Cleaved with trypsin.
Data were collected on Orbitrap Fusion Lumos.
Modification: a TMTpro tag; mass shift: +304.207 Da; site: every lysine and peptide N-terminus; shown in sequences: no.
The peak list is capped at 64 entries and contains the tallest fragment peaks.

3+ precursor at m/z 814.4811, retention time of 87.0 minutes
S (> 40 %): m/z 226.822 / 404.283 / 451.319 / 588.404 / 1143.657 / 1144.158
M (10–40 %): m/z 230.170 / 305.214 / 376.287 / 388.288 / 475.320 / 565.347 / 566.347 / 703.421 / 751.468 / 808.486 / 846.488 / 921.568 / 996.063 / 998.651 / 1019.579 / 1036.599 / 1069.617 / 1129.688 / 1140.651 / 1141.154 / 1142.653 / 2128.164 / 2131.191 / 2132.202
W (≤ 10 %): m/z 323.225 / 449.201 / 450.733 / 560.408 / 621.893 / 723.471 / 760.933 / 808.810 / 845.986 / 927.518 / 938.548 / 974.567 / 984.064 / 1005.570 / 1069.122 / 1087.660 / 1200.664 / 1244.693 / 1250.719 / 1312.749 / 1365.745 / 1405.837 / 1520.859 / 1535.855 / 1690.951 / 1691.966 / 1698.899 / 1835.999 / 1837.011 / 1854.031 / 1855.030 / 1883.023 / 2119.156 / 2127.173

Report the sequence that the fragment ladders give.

Precursor m/z 814.4811 at 3+ works out to 2440.421 Da neutral mass.

y fragments, read from the C-terminus, starting with one water and one proton (19.018):
y1 451.319: +432.301 = K(+304.21)
y2 566.347: +115.028 = D
y3 998.651: +432.304 = K(+304.21)
y4 1129.688: +131.037 = M
y6 1405.837: +276.149 = possibly L/I + Y (order not shown)
y7 1520.859: +115.022 = D
y9 1690.951: +170.092 = possibly A + V, or G + L/I (order not shown)
y10 1854.031: +163.080 = Y
From the last y ion to the intact peptide (MH+): 587.40 = a stretch of undetermined residues

In the b series, reading runs from the N-terminus and begins at a proton (1.007):
b1 404.283: +403.276 = V with the terminal +304.21
b2 475.320: +71.037 = A
b3 588.404: +113.084 = L/I
b4 751.468: +163.064 = Y
b5 808.486: +57.018 = G
b6 921.568: +113.082 = L/I
b7 1036.599: +115.031 = D
b9 1312.749: +276.150 = possibly L/I + Y (order not shown)

Sequence with mass gaps: VALYGLD[276.150]MKDK. Any L could be I.

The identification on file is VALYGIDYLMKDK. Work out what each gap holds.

276.150: YL, 276.147 by calculation
Peptide mass: 2440.422 Da (calculated).

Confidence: 0.99
Matched peaks: 451.319 [y1], 566.347 [y2], 998.651 [y3], 1129.688 [y4], 565.347 [y4²⁺], 621.893 [y5²⁺], 1405.837 [y6], 703.421 [y6²⁺], 1520.859 [y7], 760.933 [y7²⁺], 1690.951 [y9], 845.986 [y9²⁺], 1854.031 [y10], 927.518 [y10²⁺], 984.064 [y11²⁺], 1019.579 [y12²⁺], 404.283 [b1], 475.320 [b2], 588.404 [b3], 751.468 [b4], 808.486 [b5], 921.568 [b6], 1036.599 [b7], 1312.749 [b9], 938.548 [b11²⁺], 996.063 [b12²⁺], 1837.011 [y10-NH3], 376.287 [a1], 560.408 [a3], 723.471 [a4], 808.810 [parent-NH3³⁺], 449.201 [int. YGID], 305.214 [cleaved tag], 846.488 [y9²⁺ M+1], 1691.966 [y9 M+1], 1855.030 [y10 M+1]